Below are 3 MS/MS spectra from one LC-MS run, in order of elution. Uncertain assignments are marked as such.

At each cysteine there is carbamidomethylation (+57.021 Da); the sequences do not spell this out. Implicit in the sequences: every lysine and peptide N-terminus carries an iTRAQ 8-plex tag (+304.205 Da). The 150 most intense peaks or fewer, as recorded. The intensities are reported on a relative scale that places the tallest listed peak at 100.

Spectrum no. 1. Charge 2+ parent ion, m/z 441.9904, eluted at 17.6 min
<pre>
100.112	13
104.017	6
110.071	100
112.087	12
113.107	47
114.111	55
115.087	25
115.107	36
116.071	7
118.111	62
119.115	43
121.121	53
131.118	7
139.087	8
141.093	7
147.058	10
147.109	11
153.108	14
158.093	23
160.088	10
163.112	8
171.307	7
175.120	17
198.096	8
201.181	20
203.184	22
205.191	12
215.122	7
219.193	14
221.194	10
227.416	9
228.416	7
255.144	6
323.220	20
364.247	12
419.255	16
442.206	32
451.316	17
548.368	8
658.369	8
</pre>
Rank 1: unassigned

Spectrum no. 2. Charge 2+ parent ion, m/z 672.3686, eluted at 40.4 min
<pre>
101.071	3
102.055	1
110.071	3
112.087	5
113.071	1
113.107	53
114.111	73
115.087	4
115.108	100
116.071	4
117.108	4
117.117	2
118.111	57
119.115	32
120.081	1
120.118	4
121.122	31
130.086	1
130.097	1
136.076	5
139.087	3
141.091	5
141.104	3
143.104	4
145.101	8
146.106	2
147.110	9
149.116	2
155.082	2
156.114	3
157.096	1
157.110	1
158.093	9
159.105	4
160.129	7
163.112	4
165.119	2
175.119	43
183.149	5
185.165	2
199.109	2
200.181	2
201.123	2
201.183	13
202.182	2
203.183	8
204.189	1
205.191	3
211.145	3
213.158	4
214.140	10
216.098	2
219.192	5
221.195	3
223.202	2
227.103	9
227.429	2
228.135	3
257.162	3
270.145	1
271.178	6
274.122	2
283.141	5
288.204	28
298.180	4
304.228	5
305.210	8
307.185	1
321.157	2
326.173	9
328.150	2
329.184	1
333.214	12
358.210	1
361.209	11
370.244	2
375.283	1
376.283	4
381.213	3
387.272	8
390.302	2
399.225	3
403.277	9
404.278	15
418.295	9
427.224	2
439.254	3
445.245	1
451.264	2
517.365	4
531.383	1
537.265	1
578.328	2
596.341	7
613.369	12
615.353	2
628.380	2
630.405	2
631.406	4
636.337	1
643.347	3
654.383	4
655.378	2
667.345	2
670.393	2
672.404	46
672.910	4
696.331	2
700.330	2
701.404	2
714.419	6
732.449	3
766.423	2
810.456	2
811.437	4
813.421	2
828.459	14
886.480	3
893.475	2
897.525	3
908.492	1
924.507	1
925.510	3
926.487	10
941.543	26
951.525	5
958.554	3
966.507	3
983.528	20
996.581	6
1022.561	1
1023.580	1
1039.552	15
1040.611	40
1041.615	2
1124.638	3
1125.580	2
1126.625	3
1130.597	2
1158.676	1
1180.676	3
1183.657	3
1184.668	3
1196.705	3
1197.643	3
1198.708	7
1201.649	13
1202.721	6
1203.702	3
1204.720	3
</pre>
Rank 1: LCVSEIYR
Certainty: likely
Fragment ions: 102.06 E immonium; 112.09 R-NH3 immonium; 113.11 reporter ion; 114.11 reporter ion; 115.11 reporter ion; 117.11 reporter ion; 117.12 reporter ion; 118.11 reporter ion; 119.12 reporter ion; 120.12 reporter ion; 121.12 reporter ion; 136.08 Y immonium; 157.11 y(1)-H2O; 158.09 y(1)-NH3; 175.12 y(1); 321.16 y(2)-NH3; 390.30 a(1); 418.30 b(1); 451.26 y(3); 578.33 b(2); 667.35 y(5); 766.42 y(6); 893.48 b(5)

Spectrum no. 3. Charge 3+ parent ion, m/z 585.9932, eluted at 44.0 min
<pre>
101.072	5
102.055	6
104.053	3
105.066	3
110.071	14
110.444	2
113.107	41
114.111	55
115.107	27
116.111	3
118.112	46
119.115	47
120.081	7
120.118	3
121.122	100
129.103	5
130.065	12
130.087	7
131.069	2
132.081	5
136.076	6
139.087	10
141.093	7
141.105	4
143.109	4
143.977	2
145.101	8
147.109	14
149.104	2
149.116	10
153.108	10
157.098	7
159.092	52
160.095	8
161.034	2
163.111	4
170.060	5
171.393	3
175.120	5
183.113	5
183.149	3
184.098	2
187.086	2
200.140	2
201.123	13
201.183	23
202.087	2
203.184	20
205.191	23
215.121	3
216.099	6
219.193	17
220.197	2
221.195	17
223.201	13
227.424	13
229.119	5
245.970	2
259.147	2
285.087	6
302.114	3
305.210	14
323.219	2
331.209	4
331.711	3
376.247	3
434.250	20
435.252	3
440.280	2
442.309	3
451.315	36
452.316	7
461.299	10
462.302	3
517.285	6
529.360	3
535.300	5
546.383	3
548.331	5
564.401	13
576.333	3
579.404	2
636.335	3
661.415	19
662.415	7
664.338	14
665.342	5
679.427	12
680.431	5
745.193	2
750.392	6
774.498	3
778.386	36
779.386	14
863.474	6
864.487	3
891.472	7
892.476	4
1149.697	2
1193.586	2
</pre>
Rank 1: ETENLWDIK
Certainty: confident
Fragment ions: 102.06 E immonium; 113.11 reporter ion; 114.11 reporter ion; 115.11 reporter ion; 116.11 reporter ion; 118.11 reporter ion; 119.12 reporter ion; 120.12 reporter ion; 121.12 reporter ion; 159.09 W immonium; 160.10 W immonium+i; 305.21 intact tag; 331.21 y(3)-H2O(2+); 331.71 y(3)-H2O(2+)+i; 434.25 b(1); 435.25 b(1)+i; 451.32 y(1); 452.32 y(1)+i; 517.29 b(2)-H2O; 535.30 b(2); 564.40 y(2); 661.42 y(3)-H2O; 662.42 y(3)-H2O+i; 664.34 b(3); 665.34 b(3)+i; 679.43 y(3); 680.43 y(3)+i; 750.39 a(4); 778.39 b(4); 779.39 b(4)+i; 863.47 a(5); 891.47 b(5); 892.48 b(5)+i

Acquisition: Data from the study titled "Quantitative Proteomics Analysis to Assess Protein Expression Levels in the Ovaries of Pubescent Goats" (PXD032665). Species: Capra hircus. Experimental condition: strain: Anhui white goat; material: ovary; itraq mix: prepubertal and pubertal ovaries. The peptides result from digestion with trypsin. The instrument was Q Exactive HF.